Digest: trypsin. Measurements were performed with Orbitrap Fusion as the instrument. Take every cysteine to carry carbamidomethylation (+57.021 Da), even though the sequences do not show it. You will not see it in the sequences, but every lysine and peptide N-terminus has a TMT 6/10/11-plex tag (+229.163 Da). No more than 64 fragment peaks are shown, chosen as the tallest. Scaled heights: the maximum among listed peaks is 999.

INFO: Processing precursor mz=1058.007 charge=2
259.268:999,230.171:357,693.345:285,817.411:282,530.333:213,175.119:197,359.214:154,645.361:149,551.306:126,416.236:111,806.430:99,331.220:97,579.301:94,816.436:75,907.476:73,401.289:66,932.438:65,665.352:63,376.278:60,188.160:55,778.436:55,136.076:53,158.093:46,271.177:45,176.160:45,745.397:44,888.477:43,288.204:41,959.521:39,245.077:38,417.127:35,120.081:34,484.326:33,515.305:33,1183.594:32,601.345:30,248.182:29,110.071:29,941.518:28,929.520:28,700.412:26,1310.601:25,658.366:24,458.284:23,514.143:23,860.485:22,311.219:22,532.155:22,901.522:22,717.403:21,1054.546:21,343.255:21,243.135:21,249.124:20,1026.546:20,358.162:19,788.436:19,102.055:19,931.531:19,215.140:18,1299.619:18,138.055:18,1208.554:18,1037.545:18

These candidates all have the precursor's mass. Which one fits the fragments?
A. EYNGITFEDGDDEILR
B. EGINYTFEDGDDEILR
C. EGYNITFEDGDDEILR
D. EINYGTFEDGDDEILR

C.

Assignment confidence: confident
Fragment annotation: immonium E 102.055 | immonium F 120.081 | immonium Y 136.076 | y1-17 158.093 | y1 175.119 | internal IT 215.140 | intact tag 230.171 | internal EI 243.135 | internal ED 245.077 | internal TF 249.124 | y2-17 271.177 | y2 288.204 | a1 331.220 | internal DEI 358.162 | b1 359.214 | y3 401.289 | b2 416.236 | internal EDGD 417.127 | y4 530.333 | a3 551.306 | b3 579.301 | y5 645.361 | a4 665.352 | b4 693.345 | a5 778.436 | b5 806.430 | y7 817.411 | b6 907.476 | y8 932.438 | a7 1026.546 | b7 1054.546 | b8 1183.594 | y10 1208.554